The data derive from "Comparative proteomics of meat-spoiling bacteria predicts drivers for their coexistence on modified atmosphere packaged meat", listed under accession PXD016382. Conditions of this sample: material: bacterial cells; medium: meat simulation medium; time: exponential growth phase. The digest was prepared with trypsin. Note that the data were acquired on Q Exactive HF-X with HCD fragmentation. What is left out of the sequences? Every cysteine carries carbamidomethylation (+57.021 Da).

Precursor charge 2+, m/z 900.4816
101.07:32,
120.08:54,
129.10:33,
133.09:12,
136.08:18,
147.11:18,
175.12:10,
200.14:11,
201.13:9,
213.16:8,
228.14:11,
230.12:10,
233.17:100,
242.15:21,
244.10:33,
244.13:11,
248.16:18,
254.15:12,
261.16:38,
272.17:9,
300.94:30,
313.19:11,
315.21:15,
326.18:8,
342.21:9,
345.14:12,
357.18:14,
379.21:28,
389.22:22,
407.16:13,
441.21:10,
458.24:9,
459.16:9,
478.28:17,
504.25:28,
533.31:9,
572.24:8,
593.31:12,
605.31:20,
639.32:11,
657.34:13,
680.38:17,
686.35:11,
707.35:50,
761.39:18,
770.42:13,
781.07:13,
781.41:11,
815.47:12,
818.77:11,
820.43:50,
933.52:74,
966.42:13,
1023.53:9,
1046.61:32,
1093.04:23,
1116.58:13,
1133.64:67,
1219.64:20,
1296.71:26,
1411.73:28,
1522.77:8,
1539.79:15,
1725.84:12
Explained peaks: 147.11: y1 +K, 248.16: y2 +T, 379.21: y3 +M, 478.28: y4 +V, 593.31: y5 +D, 707.35: y6 +N, 820.43: y7 +I, 933.52: y8 +L, 1046.61: y9 +I, 1133.64: y10 +S, 1296.71: y11 +Y, 1411.73: y12 +D, 1539.79: y13 +Q, 261.16: b2 +FI, 389.22: b3 +Q, 504.25: b4 +D, 129.10: y1-H2O, 1522.77: y13-NH3, 761.39: y13-H2O 2+, 233.17: a2, 200.14: internal-IN-CO, 201.13: internal-SI, 228.14: internal-IN, 242.15: internal-IQ, 244.10: internal-QD, 357.18: internal-IQD, 407.16: internal-QDY, 101.07: imm(Q), 120.08: imm(F), 136.08: imm(Y)
Proposed sequence: FIQDYSILINDVMTK [99%]
Modified residues: none
Formula: C82H130N18O25S
Monoisotopic mass: 1798.9175 Da
Share of listed intensity explained: 68%
Backbone bonds with an ion: 13 of 14
Protein match: Inosine-5'-monophosphate dehydrogenase (guaB, A0A1D2KFH5)
Protein positions: 145-159